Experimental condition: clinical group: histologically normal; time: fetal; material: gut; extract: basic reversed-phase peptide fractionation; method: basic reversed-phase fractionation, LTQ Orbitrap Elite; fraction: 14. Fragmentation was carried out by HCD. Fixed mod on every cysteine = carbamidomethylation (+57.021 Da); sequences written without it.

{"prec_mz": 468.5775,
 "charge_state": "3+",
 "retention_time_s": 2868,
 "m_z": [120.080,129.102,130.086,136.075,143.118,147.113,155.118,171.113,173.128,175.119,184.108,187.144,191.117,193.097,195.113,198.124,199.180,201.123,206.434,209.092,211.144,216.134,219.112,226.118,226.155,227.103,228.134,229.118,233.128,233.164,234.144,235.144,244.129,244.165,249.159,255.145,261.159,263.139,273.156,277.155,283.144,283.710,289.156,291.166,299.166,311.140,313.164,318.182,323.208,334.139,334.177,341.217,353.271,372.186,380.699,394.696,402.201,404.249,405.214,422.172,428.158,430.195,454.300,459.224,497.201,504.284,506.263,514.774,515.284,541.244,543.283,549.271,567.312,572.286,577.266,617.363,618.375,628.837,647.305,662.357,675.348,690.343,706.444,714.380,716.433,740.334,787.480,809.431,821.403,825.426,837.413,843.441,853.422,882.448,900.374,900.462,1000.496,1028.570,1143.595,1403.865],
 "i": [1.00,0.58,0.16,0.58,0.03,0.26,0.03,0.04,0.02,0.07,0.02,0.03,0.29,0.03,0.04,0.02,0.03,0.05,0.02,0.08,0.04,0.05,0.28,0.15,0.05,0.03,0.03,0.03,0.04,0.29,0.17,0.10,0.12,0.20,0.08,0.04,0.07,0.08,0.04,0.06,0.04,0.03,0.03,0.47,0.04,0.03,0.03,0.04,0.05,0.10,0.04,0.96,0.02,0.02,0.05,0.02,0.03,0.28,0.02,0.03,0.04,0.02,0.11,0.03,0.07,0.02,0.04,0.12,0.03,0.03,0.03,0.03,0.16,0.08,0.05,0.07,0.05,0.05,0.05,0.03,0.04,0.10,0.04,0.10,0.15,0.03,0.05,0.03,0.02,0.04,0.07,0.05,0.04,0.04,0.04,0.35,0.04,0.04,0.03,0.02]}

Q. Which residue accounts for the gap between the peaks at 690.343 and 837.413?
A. For a gap of 147.070, the match is phenylalanine (F), with residue mass 147.068.

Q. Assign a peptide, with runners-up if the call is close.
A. FLDKGEFYIGSK - secure

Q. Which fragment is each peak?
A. 120.080: imm F | 129.102: y1-H2O+ | 136.075: imm Y | 291.166: y3+ | 233.164: a2+ | 404.249: y4+ | 147.113: y1+ | 234.144: y2+ | 130.086: y1-NH3+ | 567.312: y5+ | 514.774: y9++ | 244.129: b4-NH3++ | 690.343: b6+ | 714.380: y6+ | 334.139: internal GEF | 572.286: y10++ | 249.159: internal YI-CO | 497.201: internal GEFY | 837.413: b7+ | 261.159: b2+ | 277.155: internal YI | 201.123: internal LD-CO | 216.134: y2-H2O+ | 628.837: y11++ | 171.113: internal IG | 283.144: internal FY-CO | 273.156: y3-H2O+ | 334.177: internal YIG | 506.263: y9-NH3++ | 229.118: internal LD | 311.140: internal FY | 143.118: internal IG-CO | 504.284: b4+ | 430.195: internal DKGE

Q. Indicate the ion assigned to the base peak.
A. The peak at m/z 120.080 is assigned to imm F, which represents the immonium ion of phenylalanine.

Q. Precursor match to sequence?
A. theoretical_mz=468.5784; error=-1.8 ppm.